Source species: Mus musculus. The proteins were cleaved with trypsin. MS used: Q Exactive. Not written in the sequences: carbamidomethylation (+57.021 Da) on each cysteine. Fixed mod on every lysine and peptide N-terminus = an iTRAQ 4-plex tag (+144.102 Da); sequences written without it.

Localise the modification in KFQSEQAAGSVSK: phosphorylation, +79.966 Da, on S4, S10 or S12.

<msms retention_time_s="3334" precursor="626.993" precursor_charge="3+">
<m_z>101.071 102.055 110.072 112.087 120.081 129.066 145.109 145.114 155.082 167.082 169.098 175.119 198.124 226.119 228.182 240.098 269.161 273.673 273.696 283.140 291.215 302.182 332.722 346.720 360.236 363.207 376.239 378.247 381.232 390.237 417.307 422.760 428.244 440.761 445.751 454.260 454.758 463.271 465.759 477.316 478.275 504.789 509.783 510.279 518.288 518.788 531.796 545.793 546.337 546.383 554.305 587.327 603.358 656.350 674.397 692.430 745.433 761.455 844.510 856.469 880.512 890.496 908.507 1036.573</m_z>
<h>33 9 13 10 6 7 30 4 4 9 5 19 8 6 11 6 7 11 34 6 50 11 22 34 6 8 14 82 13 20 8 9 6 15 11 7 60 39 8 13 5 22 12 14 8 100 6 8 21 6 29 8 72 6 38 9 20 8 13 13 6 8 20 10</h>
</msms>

The fragment evidence, y2 at 378.247 and y3 at 477.316, agrees with S10 but not with S12. Evidence: b5^2 at 454.758, b6^2 at 518.788 and b7^2 at 554.305. Fits S10. Does not fit S4. The peptide is KFQSEQAAGS(ph)VSK; the site is S10.

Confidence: firm
Fragment matches:
291.215: y1 +K
378.247: y2 +S
477.316: y3 +V
417.307: b1 +K
692.430: b3 +FQ
346.720: b3^2
390.237: b4^2 +S
908.507: b5 +E
454.758: b5^2
1036.573: b6 +Q
518.788: b6^2
554.305: b7^2 +A
360.236: y2-18
546.337: y4-98
273.673: y4-98^2
603.358: y5-98
302.182: y5-98^2
674.397: y6-98
745.433: y7-98
761.455: b4-18
381.232: b4-18^2
890.496: b5-18
445.751: b5-18^2
509.783: b6-18^2
510.279: b6-17^2
545.793: b7-17^2
880.512: a5
129.066: int AG
101.071: immonium Q
102.055: immonium E
120.081: immonium F
145.109: intact tag